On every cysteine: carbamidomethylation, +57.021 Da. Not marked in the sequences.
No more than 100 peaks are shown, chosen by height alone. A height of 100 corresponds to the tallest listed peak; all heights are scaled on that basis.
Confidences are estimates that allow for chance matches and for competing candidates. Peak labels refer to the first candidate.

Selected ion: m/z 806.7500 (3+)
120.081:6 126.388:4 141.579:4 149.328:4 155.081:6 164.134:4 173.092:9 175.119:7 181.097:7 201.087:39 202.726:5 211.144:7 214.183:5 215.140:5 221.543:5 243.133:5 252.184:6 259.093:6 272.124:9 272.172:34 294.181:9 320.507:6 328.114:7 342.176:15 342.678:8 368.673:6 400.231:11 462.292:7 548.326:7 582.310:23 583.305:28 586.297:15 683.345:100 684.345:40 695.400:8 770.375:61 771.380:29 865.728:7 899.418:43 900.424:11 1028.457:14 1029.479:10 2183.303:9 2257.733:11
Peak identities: 155.081 is int. PG; 173.092 is a2; 175.119 is y1; 201.087 is b2; 211.144 is int. LP; 215.140 is int. TL; 243.133 is int. IE; 259.093 is int. EE; 272.124 is b3; 272.172 is y2; 342.176 is y6++; 342.678 is y6++ isotope; 400.231 is y3; 582.310 is int. PLIEE; 583.305 is b6; 586.297 is y5; 683.345 is y6; 684.345 is y6 isotope; 695.400 is int. PLIEEL; 770.375 is y7; 771.380 is y7 isotope; 899.418 is y8; 900.424 is y8 isotope; 1028.457 is y9
Candidate peptides: {"AEAPTLPLIEELLEESPGEQPR": "confident"}
Modified residues: none; Molecular formula: C106H172N26O38; Error: -1.8 ppm; Source protein: Bone morphogenetic protein 15 (BMP15, O95972); Location: 37-58; Precursor neutral mass: 2417.228 Da

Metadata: Species of origin: Homo sapiens. Fragmentation used: HCD.